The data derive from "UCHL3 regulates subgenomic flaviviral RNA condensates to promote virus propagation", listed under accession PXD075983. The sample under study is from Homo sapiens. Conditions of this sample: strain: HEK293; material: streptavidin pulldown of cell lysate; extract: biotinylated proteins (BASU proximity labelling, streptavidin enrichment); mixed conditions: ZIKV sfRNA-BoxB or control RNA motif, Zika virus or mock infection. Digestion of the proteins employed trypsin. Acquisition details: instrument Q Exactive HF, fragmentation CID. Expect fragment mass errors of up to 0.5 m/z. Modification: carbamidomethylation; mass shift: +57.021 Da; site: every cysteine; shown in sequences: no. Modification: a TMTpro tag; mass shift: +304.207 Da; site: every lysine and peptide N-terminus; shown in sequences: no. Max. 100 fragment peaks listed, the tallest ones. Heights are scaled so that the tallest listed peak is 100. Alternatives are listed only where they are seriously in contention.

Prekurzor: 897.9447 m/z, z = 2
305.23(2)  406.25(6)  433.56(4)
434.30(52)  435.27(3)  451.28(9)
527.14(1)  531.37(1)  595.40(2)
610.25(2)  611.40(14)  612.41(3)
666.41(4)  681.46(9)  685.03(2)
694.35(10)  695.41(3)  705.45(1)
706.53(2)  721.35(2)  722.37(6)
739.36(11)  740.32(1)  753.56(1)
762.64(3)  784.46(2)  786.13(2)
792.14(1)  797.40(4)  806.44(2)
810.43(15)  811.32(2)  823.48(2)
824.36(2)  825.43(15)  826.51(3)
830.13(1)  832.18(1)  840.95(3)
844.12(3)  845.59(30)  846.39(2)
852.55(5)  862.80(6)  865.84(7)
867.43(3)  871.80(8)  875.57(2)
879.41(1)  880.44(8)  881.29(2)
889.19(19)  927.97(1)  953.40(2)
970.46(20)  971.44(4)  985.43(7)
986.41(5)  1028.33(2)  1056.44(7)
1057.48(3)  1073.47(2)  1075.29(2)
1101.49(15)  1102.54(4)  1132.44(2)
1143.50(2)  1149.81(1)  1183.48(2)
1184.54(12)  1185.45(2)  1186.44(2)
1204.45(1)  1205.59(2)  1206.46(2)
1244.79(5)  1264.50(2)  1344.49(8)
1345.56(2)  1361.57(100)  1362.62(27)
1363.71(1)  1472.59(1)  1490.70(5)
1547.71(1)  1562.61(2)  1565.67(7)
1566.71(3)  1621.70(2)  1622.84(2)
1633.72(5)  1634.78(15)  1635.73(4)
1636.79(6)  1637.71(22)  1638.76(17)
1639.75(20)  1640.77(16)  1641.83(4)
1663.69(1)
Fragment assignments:
ion	m/z
y1	451.28
y2	611.40
y3	739.36
y4	810.43
y5	970.46
y6	1101.49
y8	1361.57
y8^2	681.46
b1	434.30
b3	694.35
b4	825.43
b5	985.43
b6	1056.44
b7	1184.54
b8	1344.49
y3-NH3	722.37
a1	406.25
a3	666.41
a4	797.40
p-H2O^2	889.19
b1 isotope	435.27
y2 isotope	612.41
b3 isotope	695.41
y3 isotope	740.32
y4 isotope	811.32
b4 isotope	826.51
y5 isotope	971.44
b5 isotope	986.41
b6 isotope	1057.48
y6 isotope	1102.54
b7 isotope	1185.45
b8 isotope	1345.56
y8 isotope	1362.62
Potential peptides:
1. EPYMCAQCK, 99%
Theoretical neutral mass: 1793.8760 Da
Precursor error: -0.6 ppm
Explained intensity: 59%
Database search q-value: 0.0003
Organism: Homo sapiens
Neutral mass: 1793.875 Da